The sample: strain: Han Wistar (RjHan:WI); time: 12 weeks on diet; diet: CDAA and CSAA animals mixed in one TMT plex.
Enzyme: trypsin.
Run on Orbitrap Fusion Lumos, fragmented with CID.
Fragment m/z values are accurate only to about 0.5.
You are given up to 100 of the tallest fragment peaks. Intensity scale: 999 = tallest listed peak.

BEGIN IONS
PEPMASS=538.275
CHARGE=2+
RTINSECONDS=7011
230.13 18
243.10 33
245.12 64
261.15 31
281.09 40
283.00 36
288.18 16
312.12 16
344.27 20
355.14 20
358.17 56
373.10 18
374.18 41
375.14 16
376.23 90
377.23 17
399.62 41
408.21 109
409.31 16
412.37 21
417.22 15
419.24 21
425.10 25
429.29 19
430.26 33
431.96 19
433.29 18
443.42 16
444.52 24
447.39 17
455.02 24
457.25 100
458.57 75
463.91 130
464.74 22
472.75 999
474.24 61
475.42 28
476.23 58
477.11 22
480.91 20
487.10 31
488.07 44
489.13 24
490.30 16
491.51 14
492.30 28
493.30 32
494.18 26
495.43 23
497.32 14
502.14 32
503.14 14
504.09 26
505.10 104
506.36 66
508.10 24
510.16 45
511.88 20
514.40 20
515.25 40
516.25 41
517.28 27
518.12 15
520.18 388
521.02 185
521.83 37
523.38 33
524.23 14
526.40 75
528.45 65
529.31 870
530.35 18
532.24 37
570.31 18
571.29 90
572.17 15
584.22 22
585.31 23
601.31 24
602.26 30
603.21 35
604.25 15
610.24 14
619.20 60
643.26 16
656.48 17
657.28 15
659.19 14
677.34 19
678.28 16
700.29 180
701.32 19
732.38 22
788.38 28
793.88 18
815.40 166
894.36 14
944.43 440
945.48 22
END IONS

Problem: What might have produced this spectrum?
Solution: [+229.1629]-QVNEDEL
Assignment confidence: almost certain

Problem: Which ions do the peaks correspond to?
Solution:
243.10 y2-H2O
261.15 y2
376.23 y3
377.23 y3 isotope
457.25 b2
505.10 y4
529.31 parent-H2O²⁺
571.29 b3
572.17 b3 isotope
619.20 y5
700.29 b4
701.32 b4 isotope
815.40 b5
944.43 b6
945.48 b6 isotope

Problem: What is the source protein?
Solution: Sodium/potassium-transporting ATPase subunit gamma (Fxyd2, Q04679), residues 60 to 66.

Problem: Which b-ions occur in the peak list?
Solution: b2, b3, b4, b5 and b6.